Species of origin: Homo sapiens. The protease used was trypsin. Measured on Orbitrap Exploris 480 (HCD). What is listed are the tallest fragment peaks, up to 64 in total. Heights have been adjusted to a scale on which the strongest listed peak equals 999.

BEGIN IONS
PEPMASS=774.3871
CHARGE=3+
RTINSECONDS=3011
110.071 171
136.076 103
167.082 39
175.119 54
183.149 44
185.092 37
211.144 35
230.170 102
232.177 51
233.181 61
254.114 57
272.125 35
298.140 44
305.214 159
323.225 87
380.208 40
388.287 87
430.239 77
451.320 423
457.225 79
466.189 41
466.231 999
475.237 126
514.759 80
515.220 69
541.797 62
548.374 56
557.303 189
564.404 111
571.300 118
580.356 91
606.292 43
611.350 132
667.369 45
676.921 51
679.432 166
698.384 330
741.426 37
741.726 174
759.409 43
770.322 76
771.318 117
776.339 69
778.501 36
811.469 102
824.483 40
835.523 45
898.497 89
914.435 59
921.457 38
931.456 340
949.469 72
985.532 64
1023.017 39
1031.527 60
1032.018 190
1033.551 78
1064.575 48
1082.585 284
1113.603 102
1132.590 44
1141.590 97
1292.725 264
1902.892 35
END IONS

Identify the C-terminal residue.
That is lysine (K).

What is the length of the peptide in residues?
Residue count: 15.

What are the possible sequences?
{"(+304.21)-NS(+79.97)RDGDPLPSSLSC(+57.02)K(+304.21)": 0.99}

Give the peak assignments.
466.231 (b6-H3PO4²⁺) | 451.320 (y1) | 931.456 (b6-H3PO4) | 698.384 (y3) | 1082.585 (y7) | 1292.725 (y9) | 741.726 (precursor-H3PO4³⁺) | 305.214 (whole tag) | 611.350 (y2) | 571.300 (b8-H3PO4²⁺) | 811.469 (y4) | 1141.590 (b8-H3PO4) | 898.497 (y5) | 514.759 (b7-H3PO4²⁺) | 515.220 (b6²⁺) | 985.532 (y6) | 541.797 (y7²⁺) | 254.114 (int PSS-H2O) | 1064.575 (y7-H2O) | 183.149 (int PL-CO) | 759.409 (b4-H3PO4) | 380.208 (b4-H3PO4²⁺) | 167.082 (int PS-H2O) | 185.092 (int PS) | 272.125 (int PSS) | 1902.892 (y14) | 211.144 (int PL)

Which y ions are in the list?
y1, y2, y3, y4, y5, y6, y7, y9 and y14.